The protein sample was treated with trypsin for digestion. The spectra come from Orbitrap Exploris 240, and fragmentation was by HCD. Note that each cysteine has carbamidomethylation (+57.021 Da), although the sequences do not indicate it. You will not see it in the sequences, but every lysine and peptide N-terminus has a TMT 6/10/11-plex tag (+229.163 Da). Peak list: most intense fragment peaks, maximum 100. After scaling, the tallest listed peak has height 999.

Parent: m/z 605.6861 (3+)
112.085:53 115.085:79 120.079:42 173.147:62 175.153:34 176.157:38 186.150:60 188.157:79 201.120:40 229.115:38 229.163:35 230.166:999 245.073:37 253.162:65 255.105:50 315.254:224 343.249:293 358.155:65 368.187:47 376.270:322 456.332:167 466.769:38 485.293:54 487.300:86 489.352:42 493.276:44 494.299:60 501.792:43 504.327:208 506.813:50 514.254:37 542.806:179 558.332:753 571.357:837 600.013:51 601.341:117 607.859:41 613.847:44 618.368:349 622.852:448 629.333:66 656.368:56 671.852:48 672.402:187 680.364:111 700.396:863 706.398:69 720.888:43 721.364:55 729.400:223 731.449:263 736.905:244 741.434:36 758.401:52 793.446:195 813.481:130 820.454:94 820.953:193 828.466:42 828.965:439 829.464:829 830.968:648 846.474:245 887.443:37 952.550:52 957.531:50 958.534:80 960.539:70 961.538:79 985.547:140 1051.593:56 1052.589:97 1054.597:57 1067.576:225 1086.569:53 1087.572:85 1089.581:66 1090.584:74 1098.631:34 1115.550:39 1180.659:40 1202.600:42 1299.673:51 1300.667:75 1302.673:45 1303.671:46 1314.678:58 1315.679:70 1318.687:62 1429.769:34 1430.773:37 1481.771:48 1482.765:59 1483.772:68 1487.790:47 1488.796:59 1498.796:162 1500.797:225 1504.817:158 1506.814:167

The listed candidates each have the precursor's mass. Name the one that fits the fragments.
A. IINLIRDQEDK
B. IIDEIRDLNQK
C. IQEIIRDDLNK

The answer is B, IIDEIRDLNQK. Matching b and y ions: 5 for A, 18 for B and 3 for C.

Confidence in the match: secure, 99%
Marked peaks: tag ion = 230.166 | b4 = 700.396 | b3 = 571.357 | y7^2 = 558.332 | y8^2 = 622.852 | y3 = 618.368 | y1 = 376.270 | b1 = 343.249 | y4 = 731.449 | y5 = 846.474 | y10^2 = 736.905 | b7-NH3 = 1067.576 | a1 = 315.254 | y2 = 504.327 | a4 = 672.402 | b7^2 = 542.806 | b2 = 456.332 | y6-NH3 = 985.547 | b5 = 813.481 | y3-NH3 = 601.341 | y9^2 = 680.364 | y2-NH3 = 487.300 | int. IDE = 358.155 | b9^2 = 656.368 | b6^2 = 485.293 | R-NH3 immonium = 112.085 | b6-NH3 = 952.550 | prec-NH3^3 = 600.013 | y9-NH3^2 = 671.852 | y6-NH3^2 = 493.276 | y8-H2O^2 = 613.847 | y6^2 = 501.792 | y5-H2O = 828.466 | b8-NH3 = 1180.659 | int. ID-CO = 201.120 | int. ID = 229.115 | int. DE = 245.073 | int. DEIR = 514.254 | y7-NH3 = 1098.631